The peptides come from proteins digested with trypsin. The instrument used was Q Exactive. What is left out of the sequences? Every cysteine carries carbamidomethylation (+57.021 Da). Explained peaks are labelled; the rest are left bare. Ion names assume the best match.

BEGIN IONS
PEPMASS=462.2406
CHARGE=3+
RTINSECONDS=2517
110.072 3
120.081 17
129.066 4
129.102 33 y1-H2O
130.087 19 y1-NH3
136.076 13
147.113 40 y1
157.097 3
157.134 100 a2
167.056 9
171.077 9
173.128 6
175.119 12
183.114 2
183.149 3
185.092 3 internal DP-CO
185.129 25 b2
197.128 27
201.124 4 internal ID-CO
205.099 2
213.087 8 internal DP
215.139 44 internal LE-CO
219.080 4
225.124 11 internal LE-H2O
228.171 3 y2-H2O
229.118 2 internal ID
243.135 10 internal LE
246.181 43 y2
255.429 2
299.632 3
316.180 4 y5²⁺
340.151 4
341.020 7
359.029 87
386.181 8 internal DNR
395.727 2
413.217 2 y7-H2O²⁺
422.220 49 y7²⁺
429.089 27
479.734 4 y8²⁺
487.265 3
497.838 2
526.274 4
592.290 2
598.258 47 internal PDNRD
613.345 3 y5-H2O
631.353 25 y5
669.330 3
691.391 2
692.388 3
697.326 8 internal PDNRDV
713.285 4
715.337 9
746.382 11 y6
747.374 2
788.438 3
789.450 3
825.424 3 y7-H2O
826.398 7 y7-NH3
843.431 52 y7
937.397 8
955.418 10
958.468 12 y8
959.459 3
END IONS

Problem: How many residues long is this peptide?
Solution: Peptide length = 12 residues.

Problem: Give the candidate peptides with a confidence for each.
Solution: ALEIDPDNRDVK
Match probability: 99%

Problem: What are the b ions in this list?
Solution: b2.

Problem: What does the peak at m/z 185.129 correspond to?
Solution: m/z 185.129 = b2; the first 2 residues (AL), charge 1+.

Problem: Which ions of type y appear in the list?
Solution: y1, y2, y5, y6, y7 and y8.

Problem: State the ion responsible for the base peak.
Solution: m/z 157.134 is a2: the first 2 residues (AL), charge 1+, minus CO.